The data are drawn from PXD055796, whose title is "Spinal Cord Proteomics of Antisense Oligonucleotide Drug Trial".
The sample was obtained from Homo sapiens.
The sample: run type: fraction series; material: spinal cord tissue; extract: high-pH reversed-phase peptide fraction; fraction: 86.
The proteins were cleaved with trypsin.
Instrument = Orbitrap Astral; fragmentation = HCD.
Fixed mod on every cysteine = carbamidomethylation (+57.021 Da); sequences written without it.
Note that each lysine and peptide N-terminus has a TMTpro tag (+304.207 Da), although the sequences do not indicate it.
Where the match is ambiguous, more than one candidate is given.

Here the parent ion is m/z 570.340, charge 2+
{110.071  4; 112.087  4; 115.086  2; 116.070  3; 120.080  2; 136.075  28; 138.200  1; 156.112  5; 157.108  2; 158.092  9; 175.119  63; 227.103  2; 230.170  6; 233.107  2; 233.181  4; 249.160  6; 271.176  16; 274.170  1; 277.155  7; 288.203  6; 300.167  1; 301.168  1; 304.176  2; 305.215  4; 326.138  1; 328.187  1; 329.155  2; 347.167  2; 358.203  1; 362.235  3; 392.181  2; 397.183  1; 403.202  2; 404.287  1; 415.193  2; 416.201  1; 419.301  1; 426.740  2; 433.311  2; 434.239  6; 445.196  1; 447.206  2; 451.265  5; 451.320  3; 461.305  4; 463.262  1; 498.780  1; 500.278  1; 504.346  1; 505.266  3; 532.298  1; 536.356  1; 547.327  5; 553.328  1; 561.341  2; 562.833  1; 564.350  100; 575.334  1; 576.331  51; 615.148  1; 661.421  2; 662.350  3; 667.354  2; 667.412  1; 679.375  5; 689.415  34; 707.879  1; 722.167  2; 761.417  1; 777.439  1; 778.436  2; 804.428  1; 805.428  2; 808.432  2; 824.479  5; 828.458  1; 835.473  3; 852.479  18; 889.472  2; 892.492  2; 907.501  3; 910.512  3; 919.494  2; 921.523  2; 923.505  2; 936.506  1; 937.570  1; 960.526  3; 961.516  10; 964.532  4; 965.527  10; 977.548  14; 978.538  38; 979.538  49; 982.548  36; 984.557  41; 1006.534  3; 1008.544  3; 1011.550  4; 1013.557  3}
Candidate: GVDLYLR
Confidence: 99%
Modifications: only the fixed ones
Molecular formula: C46[13C]7H87N11[15N]2O14
Cleavages seen: 6 of 6
From protein: Exportin-T (XPOT, O43592)
Taxon: Homo sapiens
Precursor neutral mass: 1138.665 Da
Residues the ladder does not order: none
Fragment matches: 112.087: imm R-NH3; 136.075: imm Y; 157.108: y1-H2O; 158.092: y1-NH3; 175.119: y1; 249.160: internal-LY-CO; 271.176: y2-NH3; 277.155: internal-LY; 288.203: y2; 305.215: whole tag; 328.187: internal-VDL; 362.235: b1; 392.181: internal-DLY; 433.311: a2; 434.239: y3-NH3; 451.265: y3; 461.305: b2; 505.266: internal-DLYL; 547.327: y4-NH3; 564.350: y4; 576.331: b3; 661.421: a4; 662.350: y5-NH3; 679.375: y5; 689.415: b4; 761.417: y6-NH3; 824.479: a5; 852.479: b5